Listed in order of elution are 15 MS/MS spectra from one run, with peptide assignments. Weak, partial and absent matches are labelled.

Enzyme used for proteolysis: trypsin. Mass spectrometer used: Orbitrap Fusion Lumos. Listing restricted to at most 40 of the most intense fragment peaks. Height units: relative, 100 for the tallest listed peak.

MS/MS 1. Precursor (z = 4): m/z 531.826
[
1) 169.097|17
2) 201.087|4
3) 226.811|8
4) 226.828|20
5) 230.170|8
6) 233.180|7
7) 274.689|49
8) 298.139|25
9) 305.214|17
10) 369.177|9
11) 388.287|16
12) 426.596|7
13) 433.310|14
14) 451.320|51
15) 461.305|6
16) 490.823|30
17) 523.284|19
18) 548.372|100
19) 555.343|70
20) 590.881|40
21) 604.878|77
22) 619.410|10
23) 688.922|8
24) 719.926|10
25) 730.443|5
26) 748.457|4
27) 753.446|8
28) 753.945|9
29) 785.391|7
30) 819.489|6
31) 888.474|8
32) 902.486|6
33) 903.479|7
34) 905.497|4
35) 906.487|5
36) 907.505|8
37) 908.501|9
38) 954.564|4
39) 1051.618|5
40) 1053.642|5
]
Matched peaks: int. PA 169.10 | int. AE 201.09 | y2++ 274.69 | int. PAE 298.14 | cleaved tag 305.21 | int. PAEA 369.18 | b1+ 433.31 | y1+ 451.32 | b3++ 490.82 | y2+ 548.37 | b4++ 555.34 | b5++ 604.88 | y3+ 619.41 | b7++ 688.92 | y4-H2O+ 730.44 | y4+ 748.46 | b8++ 753.45 | b8++ isotope 753.95 | y5+ 819.49
Putative peptide: [+304.2071]-KK[+304.2071]DEVPAEAPK[+304.2071] (fairly high, 90%); else K[+304.2071]K[+304.2071]DEVPAEAPK[+304.2071] (very low, 10%)
These differ only in where the modification sits.
Molecular formula: C77[13C]21H165N17[15N]6O27
Protein: Translation initiation factor IF-2 (infB, Q6MMS6)
Species: Bdellovibrio bacteriovorus
Precursor neutral mass: 2123.275 Da
Stretches of unproven order: K2-D3

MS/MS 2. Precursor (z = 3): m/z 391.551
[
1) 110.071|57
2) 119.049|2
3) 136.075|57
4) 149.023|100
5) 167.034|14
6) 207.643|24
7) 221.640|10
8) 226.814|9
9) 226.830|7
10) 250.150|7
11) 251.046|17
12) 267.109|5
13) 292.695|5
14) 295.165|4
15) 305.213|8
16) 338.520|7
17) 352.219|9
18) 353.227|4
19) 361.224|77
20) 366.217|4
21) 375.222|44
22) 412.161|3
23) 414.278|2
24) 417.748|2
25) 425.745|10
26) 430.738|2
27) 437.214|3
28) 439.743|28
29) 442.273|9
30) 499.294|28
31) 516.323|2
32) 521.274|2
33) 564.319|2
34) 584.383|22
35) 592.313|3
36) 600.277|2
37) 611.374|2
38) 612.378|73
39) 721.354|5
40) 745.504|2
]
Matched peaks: immonium H 110.07 | immonium Y 136.08 | b1++ 221.64 | b2++ 250.15 | int. HE 267.11 | y2+ 295.17 | cleaved tag 305.21 | b4-H2O++ 366.22 | b4++ 375.22 | a1+ 414.28 | b5-H2O++ 430.74 | int. GLHE 437.21 | b5++ 439.74 | b1+ 442.27 | b2+ 499.29 | b6++ 521.27 | a3+ 584.38 | b3+ 612.38
Putative peptide: [+304.2071]-HGLHEYL (fairly high, 95%)
Molecular formula: C48[13C]7H82N12[15N]2O14
Precursor neutral mass: 1171.631 Da
Peptide ends: one end was not made by the enzyme
Stretches of unproven order: none

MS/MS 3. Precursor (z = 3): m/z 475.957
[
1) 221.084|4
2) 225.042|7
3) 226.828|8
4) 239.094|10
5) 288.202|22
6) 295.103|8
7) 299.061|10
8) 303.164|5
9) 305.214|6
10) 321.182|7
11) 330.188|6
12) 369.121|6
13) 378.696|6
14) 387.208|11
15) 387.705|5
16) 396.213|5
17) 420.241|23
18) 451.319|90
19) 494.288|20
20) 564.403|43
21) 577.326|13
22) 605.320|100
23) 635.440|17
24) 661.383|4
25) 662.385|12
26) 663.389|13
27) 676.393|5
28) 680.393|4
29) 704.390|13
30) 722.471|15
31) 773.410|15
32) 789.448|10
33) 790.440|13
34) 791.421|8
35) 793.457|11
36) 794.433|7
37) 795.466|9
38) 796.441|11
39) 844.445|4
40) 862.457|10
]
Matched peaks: cleaved tag 305.21 | b1+ 420.24 | y1+ 451.32 | y2+ 564.40 | a3+ 577.33 | b3+ 605.32 | y3+ 635.44 | a4+ 676.39 | b4+ 704.39 | y4+ 722.47 | b5-H2O+ 773.41 | b5+ 791.42 | b6-H2O+ 844.45 | b6+ 862.46
Putative peptide: [+304.2071]-N[+0.9840]GQVSAIK[+304.2071] (high, 99%)
Molecular formula: C50[13C]14H110N12[15N]4O19
Protein: Dihydrolipoamide acetyltransferase component of pyruvate dehydrogenase complex (pdhC, Q6MPR6)
Species: Bdellovibrio bacteriovorus
Precursor neutral mass: 1424.849 Da
Stretches of unproven order: G2-Q3

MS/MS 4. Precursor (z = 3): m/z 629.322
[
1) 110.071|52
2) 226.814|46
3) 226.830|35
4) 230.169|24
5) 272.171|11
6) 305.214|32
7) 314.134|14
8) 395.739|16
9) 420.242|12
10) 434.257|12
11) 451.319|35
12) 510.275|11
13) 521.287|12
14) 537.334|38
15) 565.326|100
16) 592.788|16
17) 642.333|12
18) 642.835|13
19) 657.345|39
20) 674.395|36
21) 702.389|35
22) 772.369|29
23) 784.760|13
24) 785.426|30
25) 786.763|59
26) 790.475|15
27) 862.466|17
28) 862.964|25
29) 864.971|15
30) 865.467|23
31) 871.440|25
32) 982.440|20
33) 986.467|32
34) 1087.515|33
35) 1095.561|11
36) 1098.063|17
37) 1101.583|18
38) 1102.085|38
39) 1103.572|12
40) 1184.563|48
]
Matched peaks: immonium H 110.07 | y2+ 272.17 | cleaved tag 305.21 | int. PTD 314.13 | y4+ 510.28 | a2+ 537.33 | b2+ 565.33 | y10++ 592.79 | y5+ 657.35 | a3+ 674.40 | b3+ 702.39 | y6+ 772.37 | y7+ 871.44 | y8+ 986.47 | y9+ 1087.52 | y10+ 1184.56
Putative peptide: [+304.2071]-PYHPTDVDFTHPR (high, 99%)
Molecular formula: C80[13C]7H125N21[15N]2O24
Precursor neutral mass: 1884.944 Da
Stretches of unproven order: P1-Y2, T10-H11, P12-R13

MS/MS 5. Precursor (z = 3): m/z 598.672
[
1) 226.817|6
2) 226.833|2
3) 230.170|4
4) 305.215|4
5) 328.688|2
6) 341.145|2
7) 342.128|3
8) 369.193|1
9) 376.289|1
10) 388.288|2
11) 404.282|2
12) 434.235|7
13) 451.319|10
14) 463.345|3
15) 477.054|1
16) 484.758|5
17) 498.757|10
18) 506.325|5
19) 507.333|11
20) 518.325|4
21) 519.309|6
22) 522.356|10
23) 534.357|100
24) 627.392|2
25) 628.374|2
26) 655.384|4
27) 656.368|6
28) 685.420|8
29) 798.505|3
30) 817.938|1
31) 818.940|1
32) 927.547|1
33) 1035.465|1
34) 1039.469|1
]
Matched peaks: cleaved tag 305.22 | b3++ 328.69 | int. PNE 341.15 | a1+ 376.29 | b1+ 404.28 | b5++ 434.24 | y1+ 451.32 | b6++ 498.76 | b2+ 519.31 | y2+ 522.36 | a3+ 628.37 | b3+ 656.37 | y3+ 685.42 | y4+ 798.51 | y5+ 927.55
Putative peptide: [+304.2071]-VN[+0.9840]HPNELYAK[+304.2071] (fairly high, 90%); else [+304.2071]-VNHPN[+0.9840]ELYAK[+304.2071] (very low, 10%)
These differ only in where the modification sits.
Molecular formula: C69[13C]14H130N16[15N]4O23
Protein: Small ribosomal subunit protein bS1 (rpsA, Q6MP05)
Species: Bdellovibrio bacteriovorus
Precursor neutral mass: 1792.994 Da
Stretches of unproven order: P4-N5

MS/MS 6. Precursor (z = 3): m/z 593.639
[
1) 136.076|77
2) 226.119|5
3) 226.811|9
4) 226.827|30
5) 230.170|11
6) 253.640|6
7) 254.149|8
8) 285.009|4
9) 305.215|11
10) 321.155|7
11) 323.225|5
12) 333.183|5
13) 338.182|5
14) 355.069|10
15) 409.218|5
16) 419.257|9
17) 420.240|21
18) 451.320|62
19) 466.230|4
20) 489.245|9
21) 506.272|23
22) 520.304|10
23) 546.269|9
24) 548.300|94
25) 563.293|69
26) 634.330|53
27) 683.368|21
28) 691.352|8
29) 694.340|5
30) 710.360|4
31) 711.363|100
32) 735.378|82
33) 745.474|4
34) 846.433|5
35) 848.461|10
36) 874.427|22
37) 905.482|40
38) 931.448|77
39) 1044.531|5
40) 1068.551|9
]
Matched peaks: immonium Y 136.08 | int. AGP 226.12 | y4++ 253.64 | cleaved tag 305.22 | y2-NH3+ 321.16 | y2+ 338.18 | y3+ 409.22 | b1+ 420.24 | y4-NH3+ 489.25 | y4+ 506.27 | a2+ 520.30 | y5-NH3+ 546.27 | b2+ 548.30 | y5+ 563.29 | y6+ 634.33 | a3+ 683.37 | b3-NH3+ 694.34 | b3+ 711.36 | y7+ 735.38 | a4+ 846.43 | y8+ 848.46 | b4+ 874.43 | y9+ 905.48 | b5+ 931.45 | b6+ 1044.53 | y10+ 1068.55
Putative peptide: [+304.2071]-N[+0.9840]QYYGITAGPAYR (fairly high, 85%); else [+304.2071]-NQ[+0.9840]YYGITAGPAYR (very low, 15%)
These differ only in where the modification sits.
Molecular formula: C75[13C]7H120N18[15N]2O24
Precursor neutral mass: 1777.895 Da
Stretches of unproven order: Y12-R13

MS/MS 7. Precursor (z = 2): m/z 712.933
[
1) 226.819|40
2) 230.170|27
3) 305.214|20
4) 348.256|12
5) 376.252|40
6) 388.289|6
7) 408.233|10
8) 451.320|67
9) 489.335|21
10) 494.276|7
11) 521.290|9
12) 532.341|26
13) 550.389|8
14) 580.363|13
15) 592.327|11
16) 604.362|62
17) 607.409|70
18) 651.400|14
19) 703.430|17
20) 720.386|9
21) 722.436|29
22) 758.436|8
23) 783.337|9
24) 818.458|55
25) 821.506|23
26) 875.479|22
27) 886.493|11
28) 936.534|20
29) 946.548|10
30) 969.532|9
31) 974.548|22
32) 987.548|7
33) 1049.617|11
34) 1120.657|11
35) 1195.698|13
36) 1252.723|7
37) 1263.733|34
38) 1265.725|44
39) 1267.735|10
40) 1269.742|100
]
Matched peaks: cleaved tag 305.21 | a1+ 348.26 | b1+ 376.25 | y1+ 451.32 | b2+ 489.34 | y2+ 550.39 | b3+ 604.36 | y3+ 607.41 | b4+ 703.43 | y4+ 722.44 | b5+ 818.46 | y5+ 821.51 | b6+ 875.48 | y6+ 936.53 | a7+ 946.55 | b7+ 974.55 | y7+ 1049.62
Putative peptide: [+304.2071]-AIDVN[+0.9840]GVK[+304.2071] (high, 99%)
Molecular formula: C51[13C]14H111N11[15N]4O19
Precursor neutral mass: 1423.851 Da
Stretches of unproven order: none

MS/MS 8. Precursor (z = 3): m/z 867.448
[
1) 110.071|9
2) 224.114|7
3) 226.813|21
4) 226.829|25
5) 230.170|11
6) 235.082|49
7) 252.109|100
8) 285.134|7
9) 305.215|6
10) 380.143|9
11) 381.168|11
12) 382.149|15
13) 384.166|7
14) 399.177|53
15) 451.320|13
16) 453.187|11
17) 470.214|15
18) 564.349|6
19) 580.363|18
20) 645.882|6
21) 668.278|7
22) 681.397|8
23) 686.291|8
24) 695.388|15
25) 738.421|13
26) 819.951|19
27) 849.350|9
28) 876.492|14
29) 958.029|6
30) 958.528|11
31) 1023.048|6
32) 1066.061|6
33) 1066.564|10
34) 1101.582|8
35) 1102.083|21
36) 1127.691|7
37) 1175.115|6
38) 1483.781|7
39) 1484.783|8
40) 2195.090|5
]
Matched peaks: immonium H 110.07 | a2+ 224.11 | b2-NH3+ 235.08 | b2+ 252.11 | int. HF 285.13 | cleaved tag 305.22 | int. SEY 380.14 | b3-H2O+ 381.17 | b3-NH3+ 382.15 | b3+ 399.18 | y1+ 451.32 | b4-NH3+ 453.19 | b4+ 470.21 | y4++ 564.35 | y2+ 580.36 | y5++ 645.88 | b6-H2O+ 668.28 | y6++ 681.40 | b6+ 686.29 | y3+ 695.39 | y7++ 738.42 | y8++ 819.95 | b7+ 849.35 | y9++ 876.49 | y10++ 958.03 | y10++ isotope 958.53 | y12++ 1066.06 | y12++ isotope 1066.56 | y13++ 1101.58 | y4+ 1127.69 | y14++ 1175.12
Putative peptide: NHFASEYIYNAYK[+304.2071]DEK[+304.2071] (high, 99%)
Molecular formula: C107[13C]14H176N24[15N]4O35
Precursor neutral mass: 2599.322 Da
Stretches of unproven order: N1-H2, S5-E6

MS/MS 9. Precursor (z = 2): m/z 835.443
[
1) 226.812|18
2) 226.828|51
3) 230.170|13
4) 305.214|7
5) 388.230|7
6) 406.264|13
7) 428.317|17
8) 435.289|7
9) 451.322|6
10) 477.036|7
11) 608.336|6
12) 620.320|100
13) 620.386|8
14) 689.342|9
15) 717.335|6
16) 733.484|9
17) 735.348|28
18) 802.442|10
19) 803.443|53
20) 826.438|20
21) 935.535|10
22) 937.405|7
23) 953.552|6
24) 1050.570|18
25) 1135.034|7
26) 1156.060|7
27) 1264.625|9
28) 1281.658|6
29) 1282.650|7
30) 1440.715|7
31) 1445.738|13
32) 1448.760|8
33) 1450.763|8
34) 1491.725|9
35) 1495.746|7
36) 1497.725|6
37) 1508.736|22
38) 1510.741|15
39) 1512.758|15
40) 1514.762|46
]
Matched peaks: cleaved tag 305.21 | b1+ 406.26 | y6+ 620.32 | b3+ 620.39 | y7-H2O+ 717.34 | b4+ 733.48 | y7+ 735.35 | parent-H2O++ 826.44 | b6+ 935.54 | y9+ 937.41 | b7+ 1050.57 | y12+ 1264.63 | b12+ 1495.75
Putative peptide: [+304.2071]-TLTISDN[+0.9840]GVGMTR (high, 99%)
Molecular formula: C63[13C]7H121N17[15N]2O25S
Precursor neutral mass: 1668.871 Da
Stretches of unproven order: L2-T3, S5-D6, G8-T12

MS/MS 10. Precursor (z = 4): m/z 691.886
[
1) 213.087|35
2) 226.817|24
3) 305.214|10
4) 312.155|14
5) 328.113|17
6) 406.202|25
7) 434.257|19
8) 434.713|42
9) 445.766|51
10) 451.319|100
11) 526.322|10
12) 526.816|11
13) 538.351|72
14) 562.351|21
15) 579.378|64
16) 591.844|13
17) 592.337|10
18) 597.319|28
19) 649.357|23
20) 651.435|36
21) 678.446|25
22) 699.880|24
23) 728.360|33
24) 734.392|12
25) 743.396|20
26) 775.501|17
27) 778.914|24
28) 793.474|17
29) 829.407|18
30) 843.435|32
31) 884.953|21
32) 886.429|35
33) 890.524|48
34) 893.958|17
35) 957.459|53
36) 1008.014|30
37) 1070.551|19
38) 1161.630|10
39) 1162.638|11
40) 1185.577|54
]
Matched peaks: cleaved tag 305.21 | b1+ 434.26 | y1+ 451.32 | b4++ 526.32 | y2+ 538.35 | b5++ 591.84 | b6++ 649.36 | y3+ 651.44 | b7++ 699.88 | b8-H2O++ 734.39 | b8++ 743.40 | b9++ 778.91 | b10++ 843.44 | b11-H2O++ 884.95 | b11++ 893.96 | b13++ 1008.01
Putative peptide: [+304.2071]-EK[+304.2071]GQMN[+0.9840]TSAETIDVLSK[+304.2071] (medium, 65%); else [+304.2071]-EK[+304.2071]GQ[+0.9840]MNTSAETIDVLSK[+304.2071] (very low, 30%)
These differ only in where the modification sits.
Protein: Transcription factor CBF/NF-Y/archaeal histone domain-containing protein (Bd0055, Q6MRM1)
Species: Bdellovibrio bacteriovorus
Precursor neutral mass: 2763.515 Da

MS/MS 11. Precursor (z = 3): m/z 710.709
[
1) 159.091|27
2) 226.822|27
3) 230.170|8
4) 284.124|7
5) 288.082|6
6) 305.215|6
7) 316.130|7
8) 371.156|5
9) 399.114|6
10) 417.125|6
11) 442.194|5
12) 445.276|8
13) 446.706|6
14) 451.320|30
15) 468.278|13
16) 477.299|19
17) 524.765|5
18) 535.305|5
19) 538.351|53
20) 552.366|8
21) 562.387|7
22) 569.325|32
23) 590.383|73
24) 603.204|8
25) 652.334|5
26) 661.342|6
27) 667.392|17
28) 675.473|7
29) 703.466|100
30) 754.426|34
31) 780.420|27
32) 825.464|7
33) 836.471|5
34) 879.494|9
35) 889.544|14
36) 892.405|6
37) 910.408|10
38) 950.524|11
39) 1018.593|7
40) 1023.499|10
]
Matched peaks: immonium W 159.09 | int. GDD 288.08 | cleaved tag 305.22 | int. WE 316.13 | int. EGDD 417.13 | y1+ 451.32 | b2+ 477.30 | y2+ 538.35 | a3+ 562.39 | b3+ 590.38 | y3+ 667.39 | a4+ 675.47 | b4+ 703.47 | y4+ 754.43 | y5+ 825.46 | b5+ 889.54 | b6+ 1018.59
Putative peptide: [+304.2071]-TAIIWEGDDASQ[+0.9840]SK[+304.2071] (high, 99%)
Molecular formula: C81[13C]14H150N18[15N]4O32
Precursor neutral mass: 2129.105 Da
Stretches of unproven order: T1-A2, G7-D9

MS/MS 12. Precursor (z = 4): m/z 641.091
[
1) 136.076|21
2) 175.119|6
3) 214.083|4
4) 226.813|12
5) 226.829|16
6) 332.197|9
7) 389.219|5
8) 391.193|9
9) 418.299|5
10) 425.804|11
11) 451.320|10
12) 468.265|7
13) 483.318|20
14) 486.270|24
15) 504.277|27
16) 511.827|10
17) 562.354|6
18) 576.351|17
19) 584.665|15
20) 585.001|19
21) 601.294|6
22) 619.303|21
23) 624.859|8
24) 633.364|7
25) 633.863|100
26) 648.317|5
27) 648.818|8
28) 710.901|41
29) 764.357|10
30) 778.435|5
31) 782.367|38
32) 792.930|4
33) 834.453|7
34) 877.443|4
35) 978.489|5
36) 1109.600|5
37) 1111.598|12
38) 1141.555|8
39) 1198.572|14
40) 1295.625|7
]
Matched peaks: immonium Y 136.08 | y1+ 175.12 | y3+ 391.19 | b1+ 418.30 | b2++ 425.80 | b3++ 483.32 | y4-H2O+ 486.27 | y4+ 504.28 | b4++ 511.83 | b5++ 576.35 | y5-H2O+ 601.29 | y5+ 619.30 | b6-H2O++ 624.86 | b6++ 633.86 | y11++ 648.32 | y11++ isotope 648.82 | b8++ 710.90 | y6-H2O+ 764.36 | y6+ 782.37 | y7-H2O+ 877.44 | y8+ 978.49 | y9+ 1141.56 | y10+ 1198.57 | y11+ 1295.63
Putative peptide: [+304.2071]-LK[+304.2071]DGEDPGYT[-18.0106]LYDLSER (low, 45%); else [+304.2071]-LK[+304.2071]DGEDPGYTLYD[-18.0106]LSER (very low, 30%)
These differ only in where the modification sits.
Precursor neutral mass: 2560.335 Da

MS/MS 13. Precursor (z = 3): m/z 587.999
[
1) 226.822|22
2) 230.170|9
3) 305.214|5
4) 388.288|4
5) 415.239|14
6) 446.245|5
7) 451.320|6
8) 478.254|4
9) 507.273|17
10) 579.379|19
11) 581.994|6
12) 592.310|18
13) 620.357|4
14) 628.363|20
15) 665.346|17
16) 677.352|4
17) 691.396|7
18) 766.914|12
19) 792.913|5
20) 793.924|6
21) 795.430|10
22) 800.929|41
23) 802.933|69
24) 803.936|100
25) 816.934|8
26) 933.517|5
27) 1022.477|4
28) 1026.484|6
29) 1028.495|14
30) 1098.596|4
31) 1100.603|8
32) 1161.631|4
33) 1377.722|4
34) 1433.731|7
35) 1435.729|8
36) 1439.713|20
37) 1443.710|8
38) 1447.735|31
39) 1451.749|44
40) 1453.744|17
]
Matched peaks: cleaved tag 305.21 | y5++ 415.24 | y1+ 451.32 | b2+ 507.27 | y3+ 579.38 | parent-H2O+++ 581.99 | b3+ 620.36 | y9++ 628.36 | b4+ 691.40 | b6+ 933.52
Putative peptide: [+304.2071]-SDLALELDGAK[+304.2071] and a sodium ion in place of a proton (+21.982 Da), position not fixed by the fragments (fairly high, 90%)
Precursor neutral mass: 1760.975 Da

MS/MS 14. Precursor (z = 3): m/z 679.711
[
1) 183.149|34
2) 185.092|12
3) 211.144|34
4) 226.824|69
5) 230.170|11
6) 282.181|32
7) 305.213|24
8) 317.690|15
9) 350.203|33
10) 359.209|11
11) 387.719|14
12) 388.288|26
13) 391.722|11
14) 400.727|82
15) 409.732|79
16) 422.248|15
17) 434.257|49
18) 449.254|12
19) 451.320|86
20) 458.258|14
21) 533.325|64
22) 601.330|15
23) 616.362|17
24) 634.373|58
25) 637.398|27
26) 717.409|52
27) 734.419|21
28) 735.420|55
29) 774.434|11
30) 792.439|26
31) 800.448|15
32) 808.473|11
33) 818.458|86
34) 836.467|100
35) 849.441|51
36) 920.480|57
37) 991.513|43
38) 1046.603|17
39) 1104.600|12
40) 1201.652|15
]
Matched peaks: int. PL-CO 183.15 | int. PL 211.14 | int. PLA 282.18 | cleaved tag 305.21 | b1+ 434.26 | y1+ 451.32 | b2+ 533.33 | y8++ 601.33 | b3-H2O+ 616.36 | b3+ 634.37 | y2+ 637.40 | b4-H2O+ 717.41 | y3+ 734.42 | b4+ 735.42 | a5+ 808.47 | b5-H2O+ 818.46 | b5+ 836.47 | y4+ 849.44 | y5+ 920.48 | y6+ 991.51 | b7+ 1046.60 | y7+ 1104.60 | y8+ 1201.65
Putative peptide: [+304.2071]-EVTTTPLAADD[-18.0106]WK[+304.2071] (fairly high, 85%)
Molecular formula: C80[13C]14H147N17[15N]4O28
Precursor neutral mass: 2036.111 Da
Stretches of unproven order: none

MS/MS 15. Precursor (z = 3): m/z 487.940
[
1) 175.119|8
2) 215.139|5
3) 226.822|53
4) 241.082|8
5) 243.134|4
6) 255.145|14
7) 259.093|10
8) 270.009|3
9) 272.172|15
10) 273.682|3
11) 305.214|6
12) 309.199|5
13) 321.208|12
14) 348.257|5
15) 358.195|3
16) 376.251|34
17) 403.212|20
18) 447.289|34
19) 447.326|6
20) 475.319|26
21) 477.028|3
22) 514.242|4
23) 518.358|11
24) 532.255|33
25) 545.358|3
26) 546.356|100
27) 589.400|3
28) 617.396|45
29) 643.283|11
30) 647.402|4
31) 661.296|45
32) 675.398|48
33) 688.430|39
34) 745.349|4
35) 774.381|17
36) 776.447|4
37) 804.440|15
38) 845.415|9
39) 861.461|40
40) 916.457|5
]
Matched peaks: y1+ 175.12 | int. LE-CO 215.14 | int. EQ[+0.9840]-H2O 241.08 | int. LE 243.13 | y2-NH3+ 255.15 | int. EQ[+0.9840] 259.09 | y2+ 272.17 | cleaved tag 305.21 | a1+ 348.26 | b1+ 376.25 | y3+ 403.21 | a2+ 447.33 | b2+ 475.32 | y4-H2O+ 514.24 | a3+ 518.36 | y4+ 532.26 | b3+ 546.36 | a4+ 589.40 | b4+ 617.40 | y5-H2O+ 643.28 | y5+ 661.30 | b5+ 688.43 | y6+ 774.38 | y7+ 845.42 | y8+ 916.46
Putative peptide: [+304.2071]-AVAAALEQ[+0.9840]MPR (high, 99%)
Molecular formula: C57[13C]7H109N15[15N]2O19S
Precursor neutral mass: 1460.798 Da
Stretches of unproven order: none